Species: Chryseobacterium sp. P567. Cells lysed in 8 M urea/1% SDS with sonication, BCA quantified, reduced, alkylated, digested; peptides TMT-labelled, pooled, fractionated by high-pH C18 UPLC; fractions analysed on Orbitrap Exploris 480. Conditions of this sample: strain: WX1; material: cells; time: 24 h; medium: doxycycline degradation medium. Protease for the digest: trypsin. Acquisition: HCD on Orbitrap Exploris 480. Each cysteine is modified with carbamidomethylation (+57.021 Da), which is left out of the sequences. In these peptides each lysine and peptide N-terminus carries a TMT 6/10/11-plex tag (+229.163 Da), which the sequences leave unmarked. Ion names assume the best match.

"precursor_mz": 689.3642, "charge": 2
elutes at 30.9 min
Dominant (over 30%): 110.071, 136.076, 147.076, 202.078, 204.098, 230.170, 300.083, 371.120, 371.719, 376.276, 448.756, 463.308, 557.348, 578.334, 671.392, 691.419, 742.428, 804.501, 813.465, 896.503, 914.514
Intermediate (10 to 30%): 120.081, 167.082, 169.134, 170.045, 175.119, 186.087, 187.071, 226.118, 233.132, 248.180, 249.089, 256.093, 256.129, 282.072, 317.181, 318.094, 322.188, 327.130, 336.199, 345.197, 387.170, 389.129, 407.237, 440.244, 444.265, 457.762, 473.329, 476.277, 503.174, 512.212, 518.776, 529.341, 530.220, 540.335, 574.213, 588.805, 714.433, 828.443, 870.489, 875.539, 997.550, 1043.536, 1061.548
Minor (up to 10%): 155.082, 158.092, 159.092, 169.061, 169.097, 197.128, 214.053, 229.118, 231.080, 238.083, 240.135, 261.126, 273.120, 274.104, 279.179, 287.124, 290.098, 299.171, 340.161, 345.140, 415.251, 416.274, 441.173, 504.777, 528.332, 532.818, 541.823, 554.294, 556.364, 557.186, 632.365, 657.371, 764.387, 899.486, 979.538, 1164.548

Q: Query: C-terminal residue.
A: It is glutamine (Q).

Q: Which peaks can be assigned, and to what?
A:
147.076 → y1
186.087 → y2-H2O
187.071 → y2-NH3
204.098 → y2
230.170 → tag ion
299.171 → y3-H2O
317.181 → y3
345.197 → b1
416.274 → a2
444.265 → b2
557.348 → b3
671.392 → b4
714.433 → a5
742.428 → b5
813.465 → b6
896.503 → b7-H2O
914.514 → b7
997.550 → b8-CH4SO
1043.536 → b8-H2O
1061.548 → b8

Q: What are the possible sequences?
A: DVINAATM(+15.99)IGQ
Match probability: 0.99
Other contenders: none

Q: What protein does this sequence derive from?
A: L-glutamate gamma-semialdehyde dehydrogenase (AOB46_02940, A0A0N0ZXJ0, Chryseobacterium indologenes), residues 120 to 130 (not unique: other genes encoding it, 3).

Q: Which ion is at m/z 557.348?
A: mz=557.348; ion=b3; description=the first 3 residues (DVI), charge 1+

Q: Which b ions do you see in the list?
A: b1, b2, b3, b4, b5, b6, b7 and b8.

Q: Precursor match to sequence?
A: By calculation the m/z is 689.3659, which means an error of -2.5 ppm.